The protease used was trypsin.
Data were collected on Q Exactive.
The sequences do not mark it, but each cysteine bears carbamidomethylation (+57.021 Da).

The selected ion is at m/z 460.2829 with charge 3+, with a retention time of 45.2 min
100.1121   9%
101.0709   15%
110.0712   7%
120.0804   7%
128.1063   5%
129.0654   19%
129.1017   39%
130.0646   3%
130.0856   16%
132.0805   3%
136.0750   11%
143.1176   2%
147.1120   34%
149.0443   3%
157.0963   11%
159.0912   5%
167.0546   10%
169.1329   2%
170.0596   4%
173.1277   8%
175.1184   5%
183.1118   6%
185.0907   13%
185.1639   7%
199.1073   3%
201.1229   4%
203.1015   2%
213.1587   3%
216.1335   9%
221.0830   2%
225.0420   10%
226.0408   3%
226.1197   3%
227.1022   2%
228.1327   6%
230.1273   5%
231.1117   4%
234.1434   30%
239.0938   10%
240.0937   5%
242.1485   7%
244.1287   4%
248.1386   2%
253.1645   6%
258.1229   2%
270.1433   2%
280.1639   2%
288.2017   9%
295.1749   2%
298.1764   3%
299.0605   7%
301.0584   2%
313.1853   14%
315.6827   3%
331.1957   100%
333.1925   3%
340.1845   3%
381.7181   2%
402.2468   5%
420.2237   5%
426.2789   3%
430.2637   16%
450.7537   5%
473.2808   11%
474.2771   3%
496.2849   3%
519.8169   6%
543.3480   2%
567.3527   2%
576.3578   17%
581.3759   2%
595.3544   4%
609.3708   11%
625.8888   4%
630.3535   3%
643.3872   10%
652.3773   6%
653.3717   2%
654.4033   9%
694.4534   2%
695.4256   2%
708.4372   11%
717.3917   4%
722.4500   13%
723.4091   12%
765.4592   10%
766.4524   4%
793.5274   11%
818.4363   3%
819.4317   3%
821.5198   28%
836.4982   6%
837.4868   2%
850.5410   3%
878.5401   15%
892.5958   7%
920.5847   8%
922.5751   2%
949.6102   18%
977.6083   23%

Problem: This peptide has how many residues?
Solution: It has 13 residues.

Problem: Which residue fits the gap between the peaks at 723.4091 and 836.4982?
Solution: The spacing of 113.0891 matches leucine or isoleucine (L/I), whose residue mass is 113.0841.

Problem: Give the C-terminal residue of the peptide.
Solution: Lysine, symbol K.

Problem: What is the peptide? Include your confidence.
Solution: AGVIRPEIIVPSK
Confidence in the match: almost certain, 99%

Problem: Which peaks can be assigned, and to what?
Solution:
  101.0709 a2
  129.0654 b2
  129.1017 y1-18
  130.0856 y1-17
  147.1120 y1
  157.0963 y3-18^2+
  216.1335 y2-18
  228.1327 b3
  234.1434 y2
  313.1853 y3-18
  331.1957 y3
  340.1845 int PEI
  426.2789 int GVIR
  430.2637 y4
  496.2849 int IRPE
  519.8169 y9^2+
  543.3480 y5
  567.3527 y10-18^2+
  576.3578 y10^2+
  625.8888 y11^2+
  654.4033 y12^2+
  723.4091 b7
  836.4982 b8
Probable second peptide in the scan: VTSPLSWK/2 at m/z 459.26, with b2 201.1229, y2 333.1925, y3 420.2237, y5 630.3535, y6 717.3917, y7 818.4363